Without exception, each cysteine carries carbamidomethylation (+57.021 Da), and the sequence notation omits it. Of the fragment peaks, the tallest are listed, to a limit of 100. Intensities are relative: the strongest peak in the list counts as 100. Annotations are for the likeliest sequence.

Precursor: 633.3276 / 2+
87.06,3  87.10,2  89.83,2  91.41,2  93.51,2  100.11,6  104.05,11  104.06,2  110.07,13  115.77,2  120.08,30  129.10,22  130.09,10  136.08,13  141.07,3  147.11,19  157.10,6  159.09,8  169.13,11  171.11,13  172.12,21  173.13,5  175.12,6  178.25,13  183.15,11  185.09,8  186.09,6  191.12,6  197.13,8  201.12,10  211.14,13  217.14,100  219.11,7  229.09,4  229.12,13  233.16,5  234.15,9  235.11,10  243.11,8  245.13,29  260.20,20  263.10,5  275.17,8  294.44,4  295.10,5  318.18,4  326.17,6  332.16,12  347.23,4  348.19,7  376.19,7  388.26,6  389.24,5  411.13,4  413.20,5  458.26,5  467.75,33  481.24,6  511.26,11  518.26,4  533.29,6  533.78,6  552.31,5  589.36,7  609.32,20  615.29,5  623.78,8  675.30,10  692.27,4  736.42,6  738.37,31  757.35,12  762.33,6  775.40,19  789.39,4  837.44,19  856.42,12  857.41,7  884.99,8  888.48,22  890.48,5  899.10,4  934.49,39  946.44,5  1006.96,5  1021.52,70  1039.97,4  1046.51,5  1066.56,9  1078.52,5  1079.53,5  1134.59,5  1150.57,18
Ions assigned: y1 (147.11); y2 (260.20); y3 (389.24); y4 (552.31); y5 (609.32); y6 (738.37); y7 (837.44); y8 (934.49); y8²⁺ (467.75); y9 (1021.52); y9²⁺ (511.26); b2 (245.13); b3 (332.16); y1-H2O (129.10); y1-NH3 (130.09); a2 (217.14); internal SP-CO (157.10); internal PV-CO (169.13); internal IS-CO (173.13); internal SP (185.09); internal PV (197.13); internal IS (201.12); internal PVE (326.17); internal SPVE (413.20); internal PVEGYE (675.30); imm. M (104.05); imm. Y (136.08)
Top candidate: MISPVEGYELK (0.99)
Modifications: none
Calculated monoisotopic mass: 1264.6373 Da
Bond coverage: 9 of 10
Order not shown by the fragments: M1-I2
Likely also present: IDFINQTGDLK [z=2] - b2 (229.12); b3 (376.19); y5 (533.29); y7 (775.40); y8 (888.48); y10 (1150.57)

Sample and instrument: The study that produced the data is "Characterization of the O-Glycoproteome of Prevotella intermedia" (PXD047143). Sample species: Prevotella intermedia ATCC 25611 = DSM 20706. The proteins underwent trypsin digestion. MS/MS acquired on Orbitrap Fusion Lumos.